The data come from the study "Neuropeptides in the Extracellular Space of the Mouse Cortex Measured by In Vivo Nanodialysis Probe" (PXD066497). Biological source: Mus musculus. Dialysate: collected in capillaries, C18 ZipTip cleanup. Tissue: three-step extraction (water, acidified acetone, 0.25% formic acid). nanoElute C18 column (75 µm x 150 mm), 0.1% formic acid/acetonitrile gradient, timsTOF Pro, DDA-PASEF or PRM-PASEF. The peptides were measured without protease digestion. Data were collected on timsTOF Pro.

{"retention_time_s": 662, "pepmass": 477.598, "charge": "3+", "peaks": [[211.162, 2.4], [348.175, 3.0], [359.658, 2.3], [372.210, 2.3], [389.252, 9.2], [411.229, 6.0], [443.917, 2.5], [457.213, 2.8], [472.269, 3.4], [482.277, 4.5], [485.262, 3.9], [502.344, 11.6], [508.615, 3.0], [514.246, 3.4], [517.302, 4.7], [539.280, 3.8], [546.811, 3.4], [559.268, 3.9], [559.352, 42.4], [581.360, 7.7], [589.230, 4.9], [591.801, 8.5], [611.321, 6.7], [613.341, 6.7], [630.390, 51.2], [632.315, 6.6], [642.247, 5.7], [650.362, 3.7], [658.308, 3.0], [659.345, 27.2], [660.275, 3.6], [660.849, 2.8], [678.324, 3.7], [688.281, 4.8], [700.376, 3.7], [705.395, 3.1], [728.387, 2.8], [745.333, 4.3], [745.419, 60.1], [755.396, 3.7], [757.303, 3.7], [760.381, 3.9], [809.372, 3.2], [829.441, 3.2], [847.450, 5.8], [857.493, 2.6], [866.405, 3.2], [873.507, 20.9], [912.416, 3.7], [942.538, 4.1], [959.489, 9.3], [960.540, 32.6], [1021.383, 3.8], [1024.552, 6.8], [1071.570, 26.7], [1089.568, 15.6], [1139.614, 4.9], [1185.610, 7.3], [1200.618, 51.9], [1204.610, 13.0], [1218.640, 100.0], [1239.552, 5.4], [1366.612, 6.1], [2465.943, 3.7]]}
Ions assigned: 389.252 is y3; 502.344 is y4; 559.352 is y5; 630.390 is y6; 745.419 is y7; 873.507 is y8; 960.540 is y9; 1089.568 is y10; 1218.640 is y11; 659.345 is y12²⁺; 728.387 is y7-NH3; 942.538 is y9-H2O; 472.269 is y9-NH3²⁺; 1071.570 is y10-H2O; 1200.618 is y11-H2O; 912.416 is b9-NH3
Peptide call: LVEESKDAGIRTL
P(correct): 0.99
Modifications: none
Elemental formula: C61H107N17O22
Matched intensity: 68%
Backbone bonds with an ion: 10 of 12
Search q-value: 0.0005
Organism: Mus musculus
Neutral mass: 1429.772 Da
Stretches of unproven order: R11-L13